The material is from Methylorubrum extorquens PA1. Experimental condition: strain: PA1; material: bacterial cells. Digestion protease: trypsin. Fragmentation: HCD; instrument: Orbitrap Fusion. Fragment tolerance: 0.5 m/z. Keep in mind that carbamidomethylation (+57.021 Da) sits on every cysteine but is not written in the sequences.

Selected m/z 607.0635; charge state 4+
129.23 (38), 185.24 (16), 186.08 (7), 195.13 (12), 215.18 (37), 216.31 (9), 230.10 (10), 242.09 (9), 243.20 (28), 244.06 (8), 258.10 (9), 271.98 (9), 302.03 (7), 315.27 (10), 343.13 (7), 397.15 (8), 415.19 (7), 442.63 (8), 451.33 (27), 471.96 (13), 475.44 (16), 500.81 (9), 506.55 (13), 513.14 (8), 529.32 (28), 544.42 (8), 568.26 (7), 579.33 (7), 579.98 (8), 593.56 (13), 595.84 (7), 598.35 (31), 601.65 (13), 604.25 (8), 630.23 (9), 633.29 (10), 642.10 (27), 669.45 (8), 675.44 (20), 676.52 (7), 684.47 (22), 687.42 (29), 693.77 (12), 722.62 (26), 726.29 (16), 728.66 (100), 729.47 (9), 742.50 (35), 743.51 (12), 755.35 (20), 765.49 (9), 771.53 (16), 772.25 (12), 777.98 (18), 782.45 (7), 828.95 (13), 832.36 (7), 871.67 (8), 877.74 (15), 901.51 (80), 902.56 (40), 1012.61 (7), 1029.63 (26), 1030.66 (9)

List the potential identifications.
LEDGEKAQVANLKQPEAESVNR 99%

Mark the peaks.
728.66 = y13(2+), 901.51 = y8, 902.56 = y8 iso1, 215.18 = a2, 243.20 = b2, 451.33 = y8(2+), 1029.63 = y9, 675.44 = y6, 777.98 = y14(2+), 475.44 = y4, 877.74 = y16(2+), 1030.66 = y9 iso1, 604.25 = y5, 544.42 = b5, 676.52 = y6 iso1, 1012.61 = y9-NH3, 415.19 = b4

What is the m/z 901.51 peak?
Ion: y8. m/z: 901.51. Corresponds to the last 8 residues (PEAESVNR), charge 1+.

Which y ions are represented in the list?
y4, y5, y6, y8, y9, y13, y14 and y16.

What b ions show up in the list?
b2, b4 and b5.